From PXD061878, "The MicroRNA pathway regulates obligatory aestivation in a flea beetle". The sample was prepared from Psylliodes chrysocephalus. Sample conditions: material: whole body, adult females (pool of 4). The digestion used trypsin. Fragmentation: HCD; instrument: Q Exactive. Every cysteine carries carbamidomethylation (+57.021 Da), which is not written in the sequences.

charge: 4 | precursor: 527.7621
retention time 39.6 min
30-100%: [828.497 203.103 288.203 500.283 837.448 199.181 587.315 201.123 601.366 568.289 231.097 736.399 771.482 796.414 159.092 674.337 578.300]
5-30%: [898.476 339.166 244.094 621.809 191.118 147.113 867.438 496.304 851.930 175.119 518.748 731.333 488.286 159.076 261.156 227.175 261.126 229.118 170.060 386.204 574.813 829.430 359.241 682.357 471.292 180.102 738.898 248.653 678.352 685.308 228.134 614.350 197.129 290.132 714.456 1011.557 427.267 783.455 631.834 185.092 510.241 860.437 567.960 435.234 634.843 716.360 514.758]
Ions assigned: 203.103 (a2); 288.203 (y2); 231.097 (b2); 796.414 (y14²⁺); 898.476 (y8); 496.304 (y4); 851.930 (y15-NH3²⁺); 175.119 (y1); 574.813 (y10²⁺); 359.241 (y3); 682.357 (y12²⁺); 738.898 (y13²⁺); 248.653 (y4²⁺); 290.132 (a3); 1011.557 (y9); 783.455 (y7); 631.834 (y11²⁺); 860.437 (y15²⁺)
Peptide: TESAQDLTNHIDSSIHALR
Confidence in the match: highly likely
Modified residues: none | Calculated monoisotopic mass: 2107.0294 Da | Explained intensity: 28% | Cleavages seen: 14 of 18 | From protein: Laminin subunit beta-1 (PSYICH_LOCUS4601, A0A9P0CS25) | Location: 1628-1646 | Order taken from the database: T1-E2, S3-A4, S13-I15